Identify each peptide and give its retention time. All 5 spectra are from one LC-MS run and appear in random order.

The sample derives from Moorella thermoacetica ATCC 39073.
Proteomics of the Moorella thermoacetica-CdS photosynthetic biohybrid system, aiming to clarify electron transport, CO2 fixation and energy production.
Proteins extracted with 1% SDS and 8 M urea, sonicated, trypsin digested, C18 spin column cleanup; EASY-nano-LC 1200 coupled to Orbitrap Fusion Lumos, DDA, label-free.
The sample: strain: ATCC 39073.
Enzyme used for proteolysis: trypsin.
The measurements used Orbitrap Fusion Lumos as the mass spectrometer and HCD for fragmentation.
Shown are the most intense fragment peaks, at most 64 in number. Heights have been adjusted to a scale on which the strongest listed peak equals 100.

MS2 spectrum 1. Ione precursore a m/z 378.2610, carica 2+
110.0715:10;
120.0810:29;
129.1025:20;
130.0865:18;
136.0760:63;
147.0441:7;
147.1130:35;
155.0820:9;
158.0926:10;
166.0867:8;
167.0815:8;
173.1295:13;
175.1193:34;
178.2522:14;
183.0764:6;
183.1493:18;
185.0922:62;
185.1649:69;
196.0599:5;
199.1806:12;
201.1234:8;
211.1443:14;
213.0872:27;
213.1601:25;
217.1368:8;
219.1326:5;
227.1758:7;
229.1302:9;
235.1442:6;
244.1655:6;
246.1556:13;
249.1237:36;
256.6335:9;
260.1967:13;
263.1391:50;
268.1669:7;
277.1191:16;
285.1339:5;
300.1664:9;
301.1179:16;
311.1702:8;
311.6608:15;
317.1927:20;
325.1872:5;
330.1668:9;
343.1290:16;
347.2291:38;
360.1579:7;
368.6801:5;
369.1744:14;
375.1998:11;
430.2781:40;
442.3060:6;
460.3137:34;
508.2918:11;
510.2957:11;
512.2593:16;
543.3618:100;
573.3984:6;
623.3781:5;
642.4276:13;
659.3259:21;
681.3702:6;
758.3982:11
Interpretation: LVILAAR (very strong)
Assignments:
- 543.3618: y5
- 185.1649: a2
- 430.2781: y4
- 175.1193: y1
- 213.1601: b2
- 317.1927: y3
- 642.4276: y6
- 246.1556: y2
- 158.0926: y1-NH3
- 300.1664: y3-NH3
- 229.1302: y2-NH3
Looks chimeric with: YPLVFHEAR (3+), giving y3 375.1998, y4 512.2593, y5 659.3259, y6 758.3982
Eluted at 38.6 min

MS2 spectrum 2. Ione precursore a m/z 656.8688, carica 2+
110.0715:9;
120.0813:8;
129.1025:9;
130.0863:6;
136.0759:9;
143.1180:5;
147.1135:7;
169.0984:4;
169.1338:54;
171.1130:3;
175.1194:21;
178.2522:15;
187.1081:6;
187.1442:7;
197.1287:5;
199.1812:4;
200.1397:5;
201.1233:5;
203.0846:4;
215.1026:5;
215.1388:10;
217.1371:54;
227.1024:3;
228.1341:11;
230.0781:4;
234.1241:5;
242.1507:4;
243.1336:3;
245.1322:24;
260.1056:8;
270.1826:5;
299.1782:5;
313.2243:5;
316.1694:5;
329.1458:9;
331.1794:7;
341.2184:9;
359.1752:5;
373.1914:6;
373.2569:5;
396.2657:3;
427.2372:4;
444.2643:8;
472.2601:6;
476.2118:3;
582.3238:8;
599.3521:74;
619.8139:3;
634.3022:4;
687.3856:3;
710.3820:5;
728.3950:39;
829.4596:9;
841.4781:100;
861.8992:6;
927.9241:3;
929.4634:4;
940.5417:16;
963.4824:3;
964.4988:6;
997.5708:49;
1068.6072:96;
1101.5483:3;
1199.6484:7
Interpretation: LMAGVLEPEVVR (very strong)
Assignments:
- 841.4781: y7
- 1068.6072: y10
- 599.3521: y5
- 217.1371: a2
- 997.5708: y9
- 728.3950: y6
- 245.1322: b2
- 175.1194: y1
- 940.5417: y8
- 228.1341: internal AGV
- 215.1388: internal LE-CO
- 341.2184: internal AGVL
- 582.3238: y5-NH3
- 444.2643: a5
- 260.1056: internal MAG
- 1199.6484: y11
- 472.2601: b5
- 373.1914: b4
- 316.1694: b3
- 359.1752: internal MAGV
- 710.3820: y6-H2O
- 373.2569: y3
- 270.1826: internal GVL
- 203.0846: internal MA
- 227.1024: internal EP
- 243.1336: internal LE
Eluted at 67.9 min

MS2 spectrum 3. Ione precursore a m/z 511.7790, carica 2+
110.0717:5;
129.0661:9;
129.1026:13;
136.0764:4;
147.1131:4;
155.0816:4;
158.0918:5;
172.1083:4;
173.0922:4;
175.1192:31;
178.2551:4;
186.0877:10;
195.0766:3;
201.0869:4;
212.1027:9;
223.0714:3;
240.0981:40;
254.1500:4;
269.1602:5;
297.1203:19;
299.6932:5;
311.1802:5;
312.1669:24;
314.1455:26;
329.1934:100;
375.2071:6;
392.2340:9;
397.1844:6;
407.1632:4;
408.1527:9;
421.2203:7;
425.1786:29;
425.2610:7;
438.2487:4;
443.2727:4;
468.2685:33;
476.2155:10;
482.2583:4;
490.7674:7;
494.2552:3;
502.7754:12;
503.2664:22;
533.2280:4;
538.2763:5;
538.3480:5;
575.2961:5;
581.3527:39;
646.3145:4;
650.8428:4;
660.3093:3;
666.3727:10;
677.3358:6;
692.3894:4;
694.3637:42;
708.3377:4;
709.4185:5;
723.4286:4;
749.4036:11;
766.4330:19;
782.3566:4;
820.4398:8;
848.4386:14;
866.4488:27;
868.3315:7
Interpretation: (-17.03)-QQGQLRPGR (very strong)
Assignments:
- 329.1934: y3
- 694.3637: b6
- 240.0981: b2
- 581.3527: y5-NH3
- 468.2685: y4-NH3
- 175.1192: y1
- 425.1786: b4
- 314.1455: internal QGQ
- 312.1669: y3-NH3
- 503.2664: prec-NH3++
- 297.1203: b3
- 766.4330: y7-NH3
- 848.4386: b8
- 502.7754: prec-H2O++
- 186.0877: internal QG
- 666.3727: a6
- 408.1527: b4-NH3
- 392.2340: y7++
- 212.1027: a2
- 820.4398: a8
- 677.3358: b6-NH3
- 397.1844: a4
- 709.4185: y6-NH3
- 158.0918: y1-NH3
- 299.6932: y5++
- 155.0816: internal PG
- 223.0714: b2-NH3
Eluted at 16.5 min

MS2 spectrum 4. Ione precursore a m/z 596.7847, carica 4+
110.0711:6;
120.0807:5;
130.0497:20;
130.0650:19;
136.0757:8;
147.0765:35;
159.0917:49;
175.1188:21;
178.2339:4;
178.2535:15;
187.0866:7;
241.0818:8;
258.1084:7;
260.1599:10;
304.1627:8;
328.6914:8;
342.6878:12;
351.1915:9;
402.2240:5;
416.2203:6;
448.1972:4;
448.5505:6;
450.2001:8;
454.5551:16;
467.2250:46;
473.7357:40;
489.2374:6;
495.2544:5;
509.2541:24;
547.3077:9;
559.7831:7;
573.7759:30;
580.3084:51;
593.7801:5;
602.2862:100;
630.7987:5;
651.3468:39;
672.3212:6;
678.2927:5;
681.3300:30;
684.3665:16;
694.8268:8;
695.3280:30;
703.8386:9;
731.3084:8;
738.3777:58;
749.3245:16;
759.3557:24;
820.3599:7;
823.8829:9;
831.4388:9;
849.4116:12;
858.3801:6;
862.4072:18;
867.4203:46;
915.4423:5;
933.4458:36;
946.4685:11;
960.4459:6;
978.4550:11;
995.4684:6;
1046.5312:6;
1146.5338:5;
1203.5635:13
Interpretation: GHRPVHFDAEGWQESAIYER (very strong)
Assignments:
- 602.2862: b11++
- 738.3777: y6
- 580.3084: y4
- 159.0917: imm W
- 867.4203: y7
- 467.2250: y3
- 473.7357: b8++
- 651.3468: y5
- 695.3280: b12++
- 573.7759: b10++
- 509.2541: b9++
- 759.3557: b13++
- 175.1188: y1
- 684.3665: b6
- 1203.5635: b11
- 849.4116: y7-H2O
- 342.6878: b6++
- 946.4685: b8
- 978.4550: y8-NH3
- 351.1915: b3
- 823.8829: b14++
- 547.3077: b5
- 831.4388: b7
- 304.1627: y2
- 450.2001: y3-NH3
- 136.0757: imm Y
- 258.1084: internal QE
- 489.2374: y8-H2O++
- 416.2203: b7++
- 858.3801: b15-H2O++
- 110.0711: imm H
- 1146.5338: b10
- 120.0807: imm F
Eluted at 51.9 min

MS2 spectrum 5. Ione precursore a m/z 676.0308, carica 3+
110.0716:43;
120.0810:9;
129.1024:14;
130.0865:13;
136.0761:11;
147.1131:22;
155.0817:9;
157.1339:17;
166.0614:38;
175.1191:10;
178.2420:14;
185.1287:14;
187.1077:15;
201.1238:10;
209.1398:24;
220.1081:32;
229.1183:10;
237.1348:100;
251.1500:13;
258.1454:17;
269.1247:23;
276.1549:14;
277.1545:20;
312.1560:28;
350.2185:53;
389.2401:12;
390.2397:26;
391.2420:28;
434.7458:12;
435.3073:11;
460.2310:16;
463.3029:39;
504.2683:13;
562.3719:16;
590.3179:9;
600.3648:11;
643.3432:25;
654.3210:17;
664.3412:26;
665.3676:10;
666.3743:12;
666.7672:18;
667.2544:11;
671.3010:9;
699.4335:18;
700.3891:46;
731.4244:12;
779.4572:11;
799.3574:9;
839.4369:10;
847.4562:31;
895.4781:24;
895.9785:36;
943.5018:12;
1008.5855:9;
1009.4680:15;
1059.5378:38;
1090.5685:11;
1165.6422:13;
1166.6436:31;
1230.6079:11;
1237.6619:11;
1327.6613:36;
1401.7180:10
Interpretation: VHLIVHPGNPDFPVDIEK (very strong)
Assignments:
- 237.1348: b2
- 350.2185: b3
- 700.3891: y6
- 110.0716: imm H
- 463.3029: b4
- 1059.5378: y9
- 895.9785: y16++ 13C
- 1327.6613: y12
- 847.4562: y7
- 312.1560: internal PVD
- 895.4781: y16++
- 209.1398: a2
- 269.1247: internal PGN
- 147.1131: y1
- 699.4335: b6
- 258.1454: y2-H2O
- 562.3719: b5
- 129.1024: y1-H2O
- 276.1549: y2
- 251.1500: internal HL
- 130.0865: y1-NH3
- 504.2683: y4
- 389.2401: y3
- 1230.6079: y11
- 435.3073: a4
- 229.1183: internal DI
- 201.1238: internal DI-CO
- 671.3010: internal PDFPVD
- 120.0810: imm F
- 155.0817: internal PG
- 590.3179: b11++
Eluted at 69.0 min